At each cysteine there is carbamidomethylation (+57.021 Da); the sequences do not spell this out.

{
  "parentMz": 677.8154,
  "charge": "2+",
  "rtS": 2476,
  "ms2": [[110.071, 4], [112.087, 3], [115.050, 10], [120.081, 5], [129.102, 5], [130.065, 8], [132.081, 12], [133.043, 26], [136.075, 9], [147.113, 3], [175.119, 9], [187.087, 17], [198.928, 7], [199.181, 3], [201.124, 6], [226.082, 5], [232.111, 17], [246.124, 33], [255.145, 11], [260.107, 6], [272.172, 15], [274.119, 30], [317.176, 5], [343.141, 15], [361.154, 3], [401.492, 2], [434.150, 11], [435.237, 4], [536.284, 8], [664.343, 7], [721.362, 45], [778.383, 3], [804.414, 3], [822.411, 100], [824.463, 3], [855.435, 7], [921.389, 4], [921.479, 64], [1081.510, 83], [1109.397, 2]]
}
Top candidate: SWCVTGQTYPR [99%]
Chemical formula: C59H87N17O18S
Monoisotopic mass: 1353.6136 Da
Error: +2.0 ppm
Species: Schistosoma mansoni
Matched peaks: 112.09 -> immonium R-NH3; 133.04 -> immonium C(cam); 136.08 -> immonium Y; 175.12 -> y1; 201.12 -> VT internal; 232.11 -> CV-CO internal; 246.12 -> a2; 255.15 -> y2-NH3; 260.11 -> CV internal; 272.17 -> y2; 274.12 -> b2; 361.15 -> CVT internal; 434.15 -> b3; 435.24 -> y3; 536.28 -> y4; 664.34 -> y5; 721.36 -> y6; 822.41 -> y7; 921.48 -> y8; 1081.51 -> y9

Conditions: Origin (species): Schistosoma mansoni. The sample: material: esophageal fragment; time: adult, 45 days after mouse infection. Digestion protease: trypsin.